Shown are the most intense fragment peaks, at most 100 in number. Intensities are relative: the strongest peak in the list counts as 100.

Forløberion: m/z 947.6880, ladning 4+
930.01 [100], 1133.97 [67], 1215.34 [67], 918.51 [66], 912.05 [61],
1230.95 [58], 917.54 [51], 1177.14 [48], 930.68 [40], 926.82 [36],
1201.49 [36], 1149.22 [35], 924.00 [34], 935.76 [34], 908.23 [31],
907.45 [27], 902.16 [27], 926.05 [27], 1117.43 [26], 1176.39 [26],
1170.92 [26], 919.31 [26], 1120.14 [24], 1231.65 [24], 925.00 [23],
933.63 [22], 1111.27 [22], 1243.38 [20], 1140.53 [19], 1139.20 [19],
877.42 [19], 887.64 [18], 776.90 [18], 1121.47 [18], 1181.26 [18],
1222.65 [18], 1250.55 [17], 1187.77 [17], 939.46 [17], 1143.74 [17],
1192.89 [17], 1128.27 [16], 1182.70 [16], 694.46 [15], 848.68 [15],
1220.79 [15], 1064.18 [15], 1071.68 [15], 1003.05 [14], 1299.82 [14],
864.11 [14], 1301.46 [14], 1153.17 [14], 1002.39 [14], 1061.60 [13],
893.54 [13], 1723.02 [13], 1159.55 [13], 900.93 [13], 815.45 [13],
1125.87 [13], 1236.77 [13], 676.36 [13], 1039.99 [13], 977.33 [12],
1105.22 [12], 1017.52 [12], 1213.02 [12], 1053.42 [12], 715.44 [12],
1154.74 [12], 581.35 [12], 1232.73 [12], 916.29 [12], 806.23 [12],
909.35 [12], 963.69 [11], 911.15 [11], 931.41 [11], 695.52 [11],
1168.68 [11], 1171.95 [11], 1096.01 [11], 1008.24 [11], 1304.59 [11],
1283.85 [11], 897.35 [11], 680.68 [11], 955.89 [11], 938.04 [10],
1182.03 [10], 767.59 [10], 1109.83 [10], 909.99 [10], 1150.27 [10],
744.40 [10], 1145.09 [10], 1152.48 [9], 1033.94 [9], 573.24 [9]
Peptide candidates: no peptide assigned
Measured neutral mass: 3786.723 Da

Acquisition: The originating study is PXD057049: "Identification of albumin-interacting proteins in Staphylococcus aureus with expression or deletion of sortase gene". The sample comes from Staphylococcus aureus. Recorded for this sample: genotype: wild type; treatment: albumin bait; extract: albumin pull-down. Proteins were subjected to digestion with trypsin. Spectra were acquired by CID fragmentation; the instrument was LTQ Orbitrap Elite. Expect fragment mass errors of up to 0.5 m/z.